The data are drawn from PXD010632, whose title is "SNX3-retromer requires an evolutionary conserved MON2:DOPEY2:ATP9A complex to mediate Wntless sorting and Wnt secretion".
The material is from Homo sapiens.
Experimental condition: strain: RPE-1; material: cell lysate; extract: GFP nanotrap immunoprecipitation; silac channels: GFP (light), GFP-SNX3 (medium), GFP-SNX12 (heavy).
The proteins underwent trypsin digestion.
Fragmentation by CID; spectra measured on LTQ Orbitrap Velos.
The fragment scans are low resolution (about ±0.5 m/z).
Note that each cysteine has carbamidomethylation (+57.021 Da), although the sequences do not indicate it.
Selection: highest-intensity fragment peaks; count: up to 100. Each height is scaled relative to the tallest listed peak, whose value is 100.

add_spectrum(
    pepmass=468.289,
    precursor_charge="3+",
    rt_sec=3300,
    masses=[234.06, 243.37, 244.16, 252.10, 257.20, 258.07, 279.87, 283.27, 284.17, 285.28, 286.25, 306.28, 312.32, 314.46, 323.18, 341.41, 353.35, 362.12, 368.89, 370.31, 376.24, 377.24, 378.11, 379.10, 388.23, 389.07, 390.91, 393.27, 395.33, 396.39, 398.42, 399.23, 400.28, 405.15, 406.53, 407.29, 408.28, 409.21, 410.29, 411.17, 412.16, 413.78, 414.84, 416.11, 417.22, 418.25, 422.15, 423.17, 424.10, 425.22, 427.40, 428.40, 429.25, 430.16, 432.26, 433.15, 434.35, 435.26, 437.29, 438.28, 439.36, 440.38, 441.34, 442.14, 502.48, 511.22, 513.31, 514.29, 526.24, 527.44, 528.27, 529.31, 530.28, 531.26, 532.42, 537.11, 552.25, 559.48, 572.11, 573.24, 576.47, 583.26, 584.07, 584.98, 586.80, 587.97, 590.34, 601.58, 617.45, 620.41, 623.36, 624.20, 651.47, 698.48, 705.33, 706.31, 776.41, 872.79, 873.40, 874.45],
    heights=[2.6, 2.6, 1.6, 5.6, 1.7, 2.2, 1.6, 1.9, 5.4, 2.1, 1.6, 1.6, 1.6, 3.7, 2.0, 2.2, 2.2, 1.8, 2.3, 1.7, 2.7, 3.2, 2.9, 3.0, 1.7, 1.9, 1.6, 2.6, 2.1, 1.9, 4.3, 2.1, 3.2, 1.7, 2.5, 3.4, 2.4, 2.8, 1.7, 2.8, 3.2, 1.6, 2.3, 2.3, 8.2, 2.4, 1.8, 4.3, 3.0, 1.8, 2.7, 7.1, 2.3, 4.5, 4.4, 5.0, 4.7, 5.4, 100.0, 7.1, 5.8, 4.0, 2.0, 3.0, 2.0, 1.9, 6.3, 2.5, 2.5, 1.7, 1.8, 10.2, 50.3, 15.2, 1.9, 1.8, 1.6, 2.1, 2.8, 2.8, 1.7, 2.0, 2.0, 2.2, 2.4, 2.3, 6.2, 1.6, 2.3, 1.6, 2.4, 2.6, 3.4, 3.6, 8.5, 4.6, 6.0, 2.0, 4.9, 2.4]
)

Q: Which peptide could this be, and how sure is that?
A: K[Label:2H(4)]GINIPADQPITK[Label:2H(4)] [0.98]

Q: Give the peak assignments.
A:
y2-H2O	234.06
y2	252.10
b4	417.22
b4 13C	418.25
y8 2+	437.29
b5	530.28
b5 13C	531.26
y5	590.34
y6	705.33
y6 13C	706.31
y7	776.41
y8	873.40
y8 13C	874.45

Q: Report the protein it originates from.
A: Serine-protein kinase ATM (ATM, Q13315), residues 2643 to 2655.